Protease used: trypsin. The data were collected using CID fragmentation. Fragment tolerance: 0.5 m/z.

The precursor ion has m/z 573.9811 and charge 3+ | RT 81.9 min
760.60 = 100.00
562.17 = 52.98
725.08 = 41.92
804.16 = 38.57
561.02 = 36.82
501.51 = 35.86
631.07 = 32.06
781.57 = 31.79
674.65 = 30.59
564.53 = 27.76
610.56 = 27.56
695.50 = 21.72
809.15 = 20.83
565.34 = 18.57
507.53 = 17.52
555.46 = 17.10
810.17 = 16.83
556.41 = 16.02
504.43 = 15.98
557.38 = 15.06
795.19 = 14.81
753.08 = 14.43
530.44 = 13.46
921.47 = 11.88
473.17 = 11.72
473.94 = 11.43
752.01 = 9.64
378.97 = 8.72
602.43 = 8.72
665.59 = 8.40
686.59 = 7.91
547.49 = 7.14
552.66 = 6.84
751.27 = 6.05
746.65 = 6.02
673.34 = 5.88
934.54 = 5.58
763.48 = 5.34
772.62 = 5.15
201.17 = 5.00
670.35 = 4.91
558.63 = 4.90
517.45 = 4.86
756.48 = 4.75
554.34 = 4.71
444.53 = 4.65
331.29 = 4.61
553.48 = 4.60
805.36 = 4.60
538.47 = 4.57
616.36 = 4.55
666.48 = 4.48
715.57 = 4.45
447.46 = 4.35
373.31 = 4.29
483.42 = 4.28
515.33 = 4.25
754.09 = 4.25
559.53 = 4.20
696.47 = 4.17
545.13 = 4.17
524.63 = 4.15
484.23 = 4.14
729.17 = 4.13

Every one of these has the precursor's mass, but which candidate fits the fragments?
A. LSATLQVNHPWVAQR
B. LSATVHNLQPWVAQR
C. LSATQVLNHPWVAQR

The peptide is LSATQVLNHPWVAQR (C). The number of matched b and y ions is 12 for A, 10 for B and 14 for C.

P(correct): 0.99
Peak identities: 201.17 b2, 373.31 b4, 378.97 y6++, 447.46 y7++, 473.17 y4, 501.51 b5 or y13-H2O+++, 504.43 y8++, 507.53 y13+++, 561.02 y9++, 610.56 y10++, 674.65 y11++, 695.50 b7-H2O, 696.47 b7-H2O 13C, 725.08 y12++, 756.48 y6, 760.60 y13++, 804.16 y14++